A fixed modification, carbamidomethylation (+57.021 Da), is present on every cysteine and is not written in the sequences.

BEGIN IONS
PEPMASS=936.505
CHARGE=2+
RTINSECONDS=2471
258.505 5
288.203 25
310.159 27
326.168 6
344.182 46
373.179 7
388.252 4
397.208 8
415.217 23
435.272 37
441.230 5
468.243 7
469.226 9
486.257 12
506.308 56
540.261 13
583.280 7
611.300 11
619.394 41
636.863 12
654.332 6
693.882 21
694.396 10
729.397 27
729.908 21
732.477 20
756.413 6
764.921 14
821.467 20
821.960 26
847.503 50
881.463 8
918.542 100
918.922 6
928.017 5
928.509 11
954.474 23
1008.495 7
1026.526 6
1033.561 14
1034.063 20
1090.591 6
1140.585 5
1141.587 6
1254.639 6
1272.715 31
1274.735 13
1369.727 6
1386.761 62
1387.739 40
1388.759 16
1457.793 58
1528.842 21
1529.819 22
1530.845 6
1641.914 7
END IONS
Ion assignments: 288.20 -> y2; 435.27 -> y3; 506.31 -> y4; 619.39 -> y5; 732.48 -> y6; 847.50 -> y7; 918.54 -> y8; 1272.72 -> y9; 636.86 -> y9^2; 1386.76 -> y10; 693.88 -> y10^2; 1457.79 -> y11; 729.40 -> y11^2; 1528.84 -> y12; 764.92 -> y12^2; 1641.91 -> y13; 821.47 -> y13^2; 344.18 -> b3; 415.22 -> b4; 486.26 -> b5; 954.47 -> b7; 1369.73 -> y10-NH3; 756.41 -> y12-NH3^2; 326.17 -> b3-H2O; 397.21 -> b4-H2O; 468.24 -> b5-H2O; 583.28 -> b6-NH3; 469.23 -> b7-NH3^2; 540.26 -> int(ANK[+226.0776]); 611.30 -> int(AANK[+226.0776]); 654.33 -> int(K[+226.0776]ADI)
Possible identities: {"TELAANK[+226.0776]ADILAFLR": "90%"}
Modifications: biotinylation on K7; Chemical formula: C84H138N22O24S; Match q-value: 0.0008; Source protein: Amino acid adenylation domain-containing protein (HNV28_06900, A0A7Y4IEY4); Residues: 39-53

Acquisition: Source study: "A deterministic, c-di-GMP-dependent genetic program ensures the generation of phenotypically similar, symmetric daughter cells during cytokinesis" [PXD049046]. Taxon: Myxococcus xanthus. The sample: material: cells; treatment: biotin 100 µM and cephalexin 35 µg/ml; time: 4 h; medium: 1% CTT liquid medium; extract: streptavidin enrichment of biotinylated proteins, on-bead tryptic digest. Proteins were cut into peptides with trypsin. Acquired on Orbitrap Exploris 480 with HCD.